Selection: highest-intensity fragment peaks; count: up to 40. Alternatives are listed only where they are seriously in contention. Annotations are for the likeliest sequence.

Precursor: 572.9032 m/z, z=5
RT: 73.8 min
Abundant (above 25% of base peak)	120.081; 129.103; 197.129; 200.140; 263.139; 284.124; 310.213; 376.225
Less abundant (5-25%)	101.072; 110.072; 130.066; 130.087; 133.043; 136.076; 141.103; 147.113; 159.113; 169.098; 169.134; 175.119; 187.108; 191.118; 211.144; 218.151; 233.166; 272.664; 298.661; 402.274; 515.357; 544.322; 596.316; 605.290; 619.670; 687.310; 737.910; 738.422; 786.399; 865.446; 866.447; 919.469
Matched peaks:
- Imm-Q, 101.072
- Imm-F, 120.081
- y1-H2O, 129.103
- y1-NH3, 130.087
- Imm-C(cam), 133.043
- b3-H2O²⁺, 141.103
- y1, 147.113
- y2-H2O, 200.140
- y2, 218.151
- internal-PAD, 284.124
- y4, 402.274
- y5, 515.357
- y18³⁺, 619.670
- y14²⁺, 737.910
- b7, 786.399
Best candidate: KLGNNC(cam)VFAPADVTSEKDVQTALALAK
Confidence: probable
Modifications: carbamidomethylation on C6
Intensity explained: 38%
Source protein: 3-hydroxyacyl-CoA dehydrogenase type-2 (HSD17B10, Q99714)
Location: 53-79
Precursor neutral mass: 2859.480 Da
Residues whose order the peaks leave open: K1-V7, F8-A9, P10-V13, T14-A22, A24-L25

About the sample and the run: Species sampled: Homo sapiens. Recorded for this sample: material: liver tissue; method: LC-MS/MS, Q Exactive HF. Protease: trypsin. Fragmentation | HCD.